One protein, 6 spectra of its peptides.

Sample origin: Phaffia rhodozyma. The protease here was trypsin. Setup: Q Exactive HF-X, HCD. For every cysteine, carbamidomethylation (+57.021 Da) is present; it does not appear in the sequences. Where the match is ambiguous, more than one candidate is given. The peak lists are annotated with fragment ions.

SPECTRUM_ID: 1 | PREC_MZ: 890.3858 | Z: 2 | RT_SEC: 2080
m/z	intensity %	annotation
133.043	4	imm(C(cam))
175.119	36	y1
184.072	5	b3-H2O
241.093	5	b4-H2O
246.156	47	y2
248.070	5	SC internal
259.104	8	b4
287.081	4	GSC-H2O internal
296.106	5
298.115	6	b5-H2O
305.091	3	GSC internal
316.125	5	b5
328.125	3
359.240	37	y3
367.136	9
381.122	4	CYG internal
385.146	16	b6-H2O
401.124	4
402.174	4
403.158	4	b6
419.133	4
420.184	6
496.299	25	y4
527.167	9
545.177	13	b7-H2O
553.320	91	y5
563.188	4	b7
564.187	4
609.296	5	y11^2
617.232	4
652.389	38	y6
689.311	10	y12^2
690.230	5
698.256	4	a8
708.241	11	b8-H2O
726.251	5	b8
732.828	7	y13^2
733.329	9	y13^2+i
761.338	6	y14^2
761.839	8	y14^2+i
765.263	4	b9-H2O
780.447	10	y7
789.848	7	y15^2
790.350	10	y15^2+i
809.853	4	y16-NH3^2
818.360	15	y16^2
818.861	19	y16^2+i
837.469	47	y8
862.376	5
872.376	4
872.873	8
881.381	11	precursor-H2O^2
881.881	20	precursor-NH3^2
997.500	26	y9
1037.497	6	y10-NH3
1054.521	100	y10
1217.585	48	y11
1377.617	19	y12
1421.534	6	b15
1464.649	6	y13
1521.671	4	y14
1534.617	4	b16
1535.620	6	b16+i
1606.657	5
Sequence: GSGGGSCYGCGQVGHLAR, 99%

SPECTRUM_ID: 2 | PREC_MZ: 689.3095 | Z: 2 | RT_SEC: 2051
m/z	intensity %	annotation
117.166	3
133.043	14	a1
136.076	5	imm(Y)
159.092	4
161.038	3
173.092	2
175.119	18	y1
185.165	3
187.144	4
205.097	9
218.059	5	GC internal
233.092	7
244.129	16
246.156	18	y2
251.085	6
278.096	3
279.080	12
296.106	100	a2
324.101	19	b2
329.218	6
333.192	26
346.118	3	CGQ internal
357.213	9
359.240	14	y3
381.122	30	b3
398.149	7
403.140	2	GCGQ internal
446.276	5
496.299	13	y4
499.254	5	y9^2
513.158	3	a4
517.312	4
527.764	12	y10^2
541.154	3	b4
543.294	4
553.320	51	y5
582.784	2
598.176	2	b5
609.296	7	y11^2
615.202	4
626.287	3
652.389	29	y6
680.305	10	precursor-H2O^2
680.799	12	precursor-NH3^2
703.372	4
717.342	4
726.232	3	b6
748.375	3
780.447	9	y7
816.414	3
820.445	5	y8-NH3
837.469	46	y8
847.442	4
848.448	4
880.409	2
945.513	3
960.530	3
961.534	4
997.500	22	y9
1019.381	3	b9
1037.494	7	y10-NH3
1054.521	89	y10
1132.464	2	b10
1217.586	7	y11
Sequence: CYGCGQVGHLAR, 99%

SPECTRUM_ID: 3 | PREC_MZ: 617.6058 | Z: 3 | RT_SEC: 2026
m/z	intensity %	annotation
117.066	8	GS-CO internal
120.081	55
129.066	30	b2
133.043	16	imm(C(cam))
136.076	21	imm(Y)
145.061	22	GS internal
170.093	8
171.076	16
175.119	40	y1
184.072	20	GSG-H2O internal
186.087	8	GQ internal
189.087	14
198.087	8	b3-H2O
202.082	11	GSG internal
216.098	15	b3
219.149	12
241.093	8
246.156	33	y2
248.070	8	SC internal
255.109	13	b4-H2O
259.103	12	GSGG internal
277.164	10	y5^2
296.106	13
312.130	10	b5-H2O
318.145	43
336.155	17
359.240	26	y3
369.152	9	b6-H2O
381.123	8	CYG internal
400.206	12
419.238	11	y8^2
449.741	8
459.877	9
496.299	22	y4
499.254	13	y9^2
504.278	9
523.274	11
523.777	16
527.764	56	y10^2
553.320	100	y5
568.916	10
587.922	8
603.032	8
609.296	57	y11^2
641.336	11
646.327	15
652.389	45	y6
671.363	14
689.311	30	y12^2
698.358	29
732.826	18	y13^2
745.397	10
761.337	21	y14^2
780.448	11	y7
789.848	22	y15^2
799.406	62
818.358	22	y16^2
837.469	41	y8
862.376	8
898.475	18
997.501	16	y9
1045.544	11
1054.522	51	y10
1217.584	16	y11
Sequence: AGSGGGSCYGCGQVGHLAR, 99%

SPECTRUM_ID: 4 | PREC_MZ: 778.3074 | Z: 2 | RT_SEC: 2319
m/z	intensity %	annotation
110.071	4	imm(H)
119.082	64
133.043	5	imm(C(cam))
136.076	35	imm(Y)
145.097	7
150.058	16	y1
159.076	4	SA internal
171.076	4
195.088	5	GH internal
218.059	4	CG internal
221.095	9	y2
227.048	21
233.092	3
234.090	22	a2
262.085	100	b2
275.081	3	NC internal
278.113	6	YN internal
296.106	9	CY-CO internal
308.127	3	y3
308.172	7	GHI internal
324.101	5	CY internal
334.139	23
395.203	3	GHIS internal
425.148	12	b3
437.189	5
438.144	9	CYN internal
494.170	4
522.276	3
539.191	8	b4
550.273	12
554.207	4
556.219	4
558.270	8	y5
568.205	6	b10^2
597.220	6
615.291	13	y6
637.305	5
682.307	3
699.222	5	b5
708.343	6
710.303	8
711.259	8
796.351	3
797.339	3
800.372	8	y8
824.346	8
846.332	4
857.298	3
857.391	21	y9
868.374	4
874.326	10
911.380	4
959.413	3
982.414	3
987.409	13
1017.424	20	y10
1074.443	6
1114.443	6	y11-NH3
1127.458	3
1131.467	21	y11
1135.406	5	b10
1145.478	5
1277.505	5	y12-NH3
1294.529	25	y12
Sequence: TCYNCGGQGHISAM, 99%

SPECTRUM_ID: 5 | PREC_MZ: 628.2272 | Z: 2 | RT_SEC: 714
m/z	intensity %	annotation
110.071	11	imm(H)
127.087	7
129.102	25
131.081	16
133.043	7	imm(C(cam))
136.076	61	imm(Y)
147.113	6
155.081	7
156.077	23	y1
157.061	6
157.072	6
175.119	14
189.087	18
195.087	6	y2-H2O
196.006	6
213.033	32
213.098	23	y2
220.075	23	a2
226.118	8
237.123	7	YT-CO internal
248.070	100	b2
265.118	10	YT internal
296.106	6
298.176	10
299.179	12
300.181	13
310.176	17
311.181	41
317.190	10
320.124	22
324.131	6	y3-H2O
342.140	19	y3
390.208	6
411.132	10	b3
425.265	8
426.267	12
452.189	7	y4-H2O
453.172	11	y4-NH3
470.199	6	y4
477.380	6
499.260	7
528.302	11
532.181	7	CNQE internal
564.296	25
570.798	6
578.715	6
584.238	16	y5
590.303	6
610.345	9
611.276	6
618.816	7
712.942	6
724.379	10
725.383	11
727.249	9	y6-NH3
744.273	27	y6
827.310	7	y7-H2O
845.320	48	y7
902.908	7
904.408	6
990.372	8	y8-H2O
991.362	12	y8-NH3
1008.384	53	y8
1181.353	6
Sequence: SCYTCNQEGH, 99%

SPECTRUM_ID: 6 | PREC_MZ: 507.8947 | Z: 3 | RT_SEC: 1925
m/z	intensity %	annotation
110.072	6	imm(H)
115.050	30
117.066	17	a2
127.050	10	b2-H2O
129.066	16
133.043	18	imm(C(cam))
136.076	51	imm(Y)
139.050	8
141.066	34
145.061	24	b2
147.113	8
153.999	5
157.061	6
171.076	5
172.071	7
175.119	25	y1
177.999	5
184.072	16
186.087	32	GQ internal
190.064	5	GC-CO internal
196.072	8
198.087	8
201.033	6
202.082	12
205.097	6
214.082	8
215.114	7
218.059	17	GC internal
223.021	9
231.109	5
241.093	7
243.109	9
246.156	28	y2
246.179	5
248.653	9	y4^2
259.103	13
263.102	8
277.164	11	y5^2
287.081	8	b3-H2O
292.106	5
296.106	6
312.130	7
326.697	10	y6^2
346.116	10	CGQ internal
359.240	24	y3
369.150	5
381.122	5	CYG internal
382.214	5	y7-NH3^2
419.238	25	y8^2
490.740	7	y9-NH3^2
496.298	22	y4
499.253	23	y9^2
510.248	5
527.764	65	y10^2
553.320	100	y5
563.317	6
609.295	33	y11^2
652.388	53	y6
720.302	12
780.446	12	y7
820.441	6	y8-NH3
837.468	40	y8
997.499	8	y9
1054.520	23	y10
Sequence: GSCYGCGQVGHLAR, 99%

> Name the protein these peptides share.
Zinc knuckle domain protein (A0A0F7SHP6).

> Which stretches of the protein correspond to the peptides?
TCYNCGGQGHISAM (107-120), AGSGGGSCYGCGQVGHLAR (134-152), GSGGGSCYGCGQVGHLAR (135-152), GSCYGCGQVGHLAR (139-152), CYGCGQVGHLAR (141-152), SCYTCNQEGH (166-175).

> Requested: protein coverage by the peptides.
43/187 residues (23%).